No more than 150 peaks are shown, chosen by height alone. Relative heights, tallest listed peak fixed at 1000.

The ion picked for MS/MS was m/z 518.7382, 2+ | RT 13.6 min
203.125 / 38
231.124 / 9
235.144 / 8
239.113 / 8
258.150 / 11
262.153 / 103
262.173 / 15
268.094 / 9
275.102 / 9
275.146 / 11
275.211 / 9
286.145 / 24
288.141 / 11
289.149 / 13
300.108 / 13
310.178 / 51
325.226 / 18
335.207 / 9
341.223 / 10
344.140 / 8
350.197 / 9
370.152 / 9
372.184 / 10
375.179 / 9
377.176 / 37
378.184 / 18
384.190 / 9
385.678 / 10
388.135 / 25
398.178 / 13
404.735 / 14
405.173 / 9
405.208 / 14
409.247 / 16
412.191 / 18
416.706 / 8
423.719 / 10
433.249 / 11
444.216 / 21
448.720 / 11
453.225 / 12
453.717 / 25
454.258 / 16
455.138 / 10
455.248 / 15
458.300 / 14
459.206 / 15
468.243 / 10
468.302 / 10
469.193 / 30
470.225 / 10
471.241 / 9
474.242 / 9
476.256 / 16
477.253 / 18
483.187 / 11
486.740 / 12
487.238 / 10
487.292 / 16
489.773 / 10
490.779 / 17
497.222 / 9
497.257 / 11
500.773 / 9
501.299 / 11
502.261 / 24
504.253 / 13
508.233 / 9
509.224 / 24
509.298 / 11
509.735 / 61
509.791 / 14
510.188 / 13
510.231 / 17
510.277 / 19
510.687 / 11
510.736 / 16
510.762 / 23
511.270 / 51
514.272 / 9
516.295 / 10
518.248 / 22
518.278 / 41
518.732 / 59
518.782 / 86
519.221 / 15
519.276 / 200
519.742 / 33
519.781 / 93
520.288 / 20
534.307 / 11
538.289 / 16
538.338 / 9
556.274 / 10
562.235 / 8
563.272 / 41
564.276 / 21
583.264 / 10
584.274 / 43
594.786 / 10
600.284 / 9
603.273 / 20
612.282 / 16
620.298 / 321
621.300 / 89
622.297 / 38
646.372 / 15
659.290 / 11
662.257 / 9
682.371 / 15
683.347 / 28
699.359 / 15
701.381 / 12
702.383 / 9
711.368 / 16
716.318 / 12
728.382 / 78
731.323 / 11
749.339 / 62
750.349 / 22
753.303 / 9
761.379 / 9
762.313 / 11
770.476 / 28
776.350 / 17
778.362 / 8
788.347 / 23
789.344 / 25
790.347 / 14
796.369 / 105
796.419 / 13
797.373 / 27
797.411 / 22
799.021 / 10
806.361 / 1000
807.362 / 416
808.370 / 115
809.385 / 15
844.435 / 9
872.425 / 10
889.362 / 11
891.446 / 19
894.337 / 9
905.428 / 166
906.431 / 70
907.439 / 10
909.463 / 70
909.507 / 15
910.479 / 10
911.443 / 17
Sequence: MVGEGSVDSR, high
Modified residues: none; Calculated mass: 1035.4655 Da; Precursor mass error: -3.5 ppm; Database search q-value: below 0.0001; Measured neutral mass: 1035.462 Da; Order not fixed by the main ion series: S6-V7, S9-R10
Fragment matches: 806.361 y8; 807.362 y8 M+1; 620.298 y6; 905.428 y9; 808.370 y8 M+2; 262.153 y2; 621.300 y6 M+1; 906.431 y9 M+1; 749.339 y7; 509.735 parent-H2O²⁺; 563.272 y5; 622.297 y6 M+2; 377.176 y3; 788.347 y8-H2O; 750.349 y7 M+1; 564.276 y5 M+1; 444.216 y9-H2O²⁺; 603.273 y6-NH3; 731.323 y7-H2O; 907.439 y9 M+2

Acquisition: This one is from Flavobacterium sp. F52. Sample details: strain: DSM2064 (UW101); material: whole cells; medium: minimal A medium with xyloglucan. Peptides were generated by digestion with trypsin. Analysis was carried out on Orbitrap Fusion.